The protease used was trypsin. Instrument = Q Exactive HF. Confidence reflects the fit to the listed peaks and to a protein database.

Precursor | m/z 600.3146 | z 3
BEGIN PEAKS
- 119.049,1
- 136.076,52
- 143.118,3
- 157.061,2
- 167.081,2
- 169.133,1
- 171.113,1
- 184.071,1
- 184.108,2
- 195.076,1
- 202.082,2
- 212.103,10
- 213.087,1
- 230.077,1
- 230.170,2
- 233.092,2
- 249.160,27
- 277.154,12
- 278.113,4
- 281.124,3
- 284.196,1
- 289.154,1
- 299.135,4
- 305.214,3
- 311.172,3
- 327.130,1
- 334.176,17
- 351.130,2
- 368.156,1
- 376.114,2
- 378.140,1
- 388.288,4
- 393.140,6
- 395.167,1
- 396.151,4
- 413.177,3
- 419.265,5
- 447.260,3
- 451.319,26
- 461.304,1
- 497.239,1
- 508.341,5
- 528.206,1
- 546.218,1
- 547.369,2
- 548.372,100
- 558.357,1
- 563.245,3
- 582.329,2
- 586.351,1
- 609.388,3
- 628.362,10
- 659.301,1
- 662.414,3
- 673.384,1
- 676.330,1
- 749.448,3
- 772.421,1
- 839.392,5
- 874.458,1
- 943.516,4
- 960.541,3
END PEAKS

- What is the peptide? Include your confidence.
  YLGLYNDPNSNPK[+304.2071]
Estimated confidence: high, 99%

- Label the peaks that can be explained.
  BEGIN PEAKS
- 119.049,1 [unknown]
- 136.076,52 [immonium Y]
- 143.118,3 [internal LG-CO]
- 157.061,2 [unknown]
- 167.081,2 [unknown]
- 169.133,1 [unknown]
- 171.113,1 [internal LG]
- 184.071,1 [internal NS-H2O]
- 184.108,2 [internal PN-CO]
- 195.076,1 [unknown]
- 202.082,2 [internal NS]
- 212.103,10 [internal PN]
- 213.087,1 [internal DP]
- 230.077,1 [internal ND]
- 230.170,2 [unknown]
- 233.092,2 [unknown]
- 249.160,27 [a2]
- 277.154,12 [b2]
- 278.113,4 [internal YN]
- 281.124,3 [internal PNS-H2O]
- 284.196,1 [internal LGL]
- 289.154,1 [unknown]
- 299.135,4 [internal PNS]
- 305.214,3 [intact tag]
- 311.172,3 [unknown]
- 327.130,1 [internal NDP]
- 334.176,17 [b3]
- 351.130,2 [unknown]
- 368.156,1 [unknown]
- 376.114,2 [unknown]
- 378.140,1 [unknown]
- 388.288,4 [unknown]
- 393.140,6 [internal YND]
- 395.167,1 [unknown]
- 396.151,4 [unknown]
- 413.177,3 [internal PNSN]
- 419.265,5 [a4]
- 447.260,3 [b4]
- 451.319,26 [y1]
- 461.304,1 [unknown]
- 497.239,1 [unknown]
- 508.341,5 [unknown]
- 528.206,1 [unknown]
- 546.218,1 [unknown]
- 547.369,2 [unknown]
- 548.372,100 [y2]
- 558.357,1 [unknown]
- 563.245,3 [unknown]
- 582.329,2 [unknown]
- 586.351,1 [unknown]
- 609.388,3 [unknown]
- 628.362,10 [unknown]
- 659.301,1 [unknown]
- 662.414,3 [y3]
- 673.384,1 [unknown]
- 676.330,1 [unknown]
- 749.448,3 [y4]
- 772.421,1 [unknown]
- 839.392,5 [b7]
- 874.458,1 [unknown]
- 943.516,4 [y6-NH3]
- 960.541,3 [y6]
END PEAKS